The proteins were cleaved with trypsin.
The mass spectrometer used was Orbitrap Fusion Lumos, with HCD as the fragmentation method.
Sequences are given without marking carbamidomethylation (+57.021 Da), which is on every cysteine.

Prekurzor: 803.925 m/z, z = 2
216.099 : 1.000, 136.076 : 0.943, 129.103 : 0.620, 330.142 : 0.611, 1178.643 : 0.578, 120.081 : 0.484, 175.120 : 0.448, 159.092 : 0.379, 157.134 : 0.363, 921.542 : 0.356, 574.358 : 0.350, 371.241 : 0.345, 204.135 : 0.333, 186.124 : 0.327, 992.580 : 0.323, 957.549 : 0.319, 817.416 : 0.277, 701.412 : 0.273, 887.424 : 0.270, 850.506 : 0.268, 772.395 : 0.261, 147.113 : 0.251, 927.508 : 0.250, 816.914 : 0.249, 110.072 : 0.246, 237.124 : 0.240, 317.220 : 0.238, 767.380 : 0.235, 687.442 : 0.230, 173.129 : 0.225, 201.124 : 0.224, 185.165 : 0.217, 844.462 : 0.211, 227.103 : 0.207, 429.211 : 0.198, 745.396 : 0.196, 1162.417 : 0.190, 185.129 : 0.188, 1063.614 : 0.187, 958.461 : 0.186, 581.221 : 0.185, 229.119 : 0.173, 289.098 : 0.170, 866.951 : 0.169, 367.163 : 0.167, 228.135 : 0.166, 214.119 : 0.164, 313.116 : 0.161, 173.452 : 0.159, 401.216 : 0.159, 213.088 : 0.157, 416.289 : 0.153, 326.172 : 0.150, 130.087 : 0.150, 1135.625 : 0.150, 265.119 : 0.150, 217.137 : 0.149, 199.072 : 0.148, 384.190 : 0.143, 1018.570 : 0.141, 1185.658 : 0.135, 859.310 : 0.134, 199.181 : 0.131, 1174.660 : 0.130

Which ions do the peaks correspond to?
129.103	y1-H2O
130.087	y1-NH3
136.076	imm Y
147.113	y1
199.072	b2-NH3
201.124	y2-NH3
214.119	internal AAA
216.099	b2
313.116	b3-NH3
330.142	b3
401.216	a4
429.211	b4
687.442	y7
850.506	y8
921.542	y9
992.580	y10
1063.614	y11
1178.643	y12

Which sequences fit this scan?
1. TNNVDAAAYVGTVIAK | 98%